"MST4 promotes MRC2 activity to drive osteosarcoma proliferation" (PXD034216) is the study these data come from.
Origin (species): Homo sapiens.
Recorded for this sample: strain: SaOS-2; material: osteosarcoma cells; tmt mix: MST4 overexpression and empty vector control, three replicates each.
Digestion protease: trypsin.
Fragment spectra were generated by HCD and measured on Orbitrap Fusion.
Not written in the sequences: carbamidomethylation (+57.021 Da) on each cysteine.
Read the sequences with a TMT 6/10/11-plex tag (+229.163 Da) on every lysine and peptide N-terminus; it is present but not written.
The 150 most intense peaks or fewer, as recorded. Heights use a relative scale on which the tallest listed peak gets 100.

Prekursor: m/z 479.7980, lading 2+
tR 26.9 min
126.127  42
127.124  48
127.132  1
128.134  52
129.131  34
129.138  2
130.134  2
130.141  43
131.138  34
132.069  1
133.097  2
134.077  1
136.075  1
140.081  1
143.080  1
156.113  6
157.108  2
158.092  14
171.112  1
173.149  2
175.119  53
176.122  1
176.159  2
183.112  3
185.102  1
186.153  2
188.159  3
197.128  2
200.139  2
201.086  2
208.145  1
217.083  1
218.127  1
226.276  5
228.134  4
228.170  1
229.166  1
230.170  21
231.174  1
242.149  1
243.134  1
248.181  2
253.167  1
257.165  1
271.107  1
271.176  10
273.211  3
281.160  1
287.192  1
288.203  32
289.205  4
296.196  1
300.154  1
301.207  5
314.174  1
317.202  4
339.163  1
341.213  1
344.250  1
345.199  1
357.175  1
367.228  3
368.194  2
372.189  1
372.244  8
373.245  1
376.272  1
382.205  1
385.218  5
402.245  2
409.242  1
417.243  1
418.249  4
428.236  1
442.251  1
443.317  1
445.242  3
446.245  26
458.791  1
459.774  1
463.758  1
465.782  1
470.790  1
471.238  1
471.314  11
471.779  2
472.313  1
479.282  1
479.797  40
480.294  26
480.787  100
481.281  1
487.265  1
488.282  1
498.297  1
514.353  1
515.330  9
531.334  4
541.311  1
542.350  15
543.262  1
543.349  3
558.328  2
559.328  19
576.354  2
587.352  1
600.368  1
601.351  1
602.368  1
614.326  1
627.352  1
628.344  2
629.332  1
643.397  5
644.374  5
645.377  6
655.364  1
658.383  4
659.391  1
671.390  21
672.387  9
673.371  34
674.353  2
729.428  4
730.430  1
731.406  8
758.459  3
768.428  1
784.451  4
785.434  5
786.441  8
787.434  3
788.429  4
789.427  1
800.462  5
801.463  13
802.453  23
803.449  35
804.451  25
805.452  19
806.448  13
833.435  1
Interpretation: AAVAELR
Probability correct: 0.98
Explained intensity: 53% | Backbone bonds with an ion: 6 of 6 | Precursor neutral mass: 957.581 Da
Labelled peaks: 126.127 [tag reporter], 127.124 [tag reporter], 127.132 [tag reporter], 128.134 [tag reporter], 129.131 [tag reporter], 129.138 [tag reporter], 130.134 [tag reporter], 130.141 [tag reporter], 131.138 [tag reporter], 157.108 [y1-H2O], 158.092 [y1-NH3], 175.119 [y1], 176.122 [y1 13C], 230.170 [whole tag], 231.174 [whole tag 13C], 242.149 [int. AVA], 271.176 [y2-NH3], 273.211 [a1], 288.203 [y2], 289.205 [y2 13C], 300.154 [int. VAE], 301.207 [b1], 344.250 [a2], 372.244 [b2], 373.245 [b2 13C], 417.243 [y3], 443.317 [a3], 470.790 [precursor-H2O^2], 471.314 [b3], 472.313 [b3 13C], 479.797 [precursor^2], 480.294 [precursor^2 13C], 488.282 [y4], 514.353 [a4], 542.350 [b4], 543.349 [b4 13C], 587.352 [y5], 643.397 [a5], 658.383 [y6], 659.391 [y6 13C], 671.390 [b5], 672.387 [b5 13C]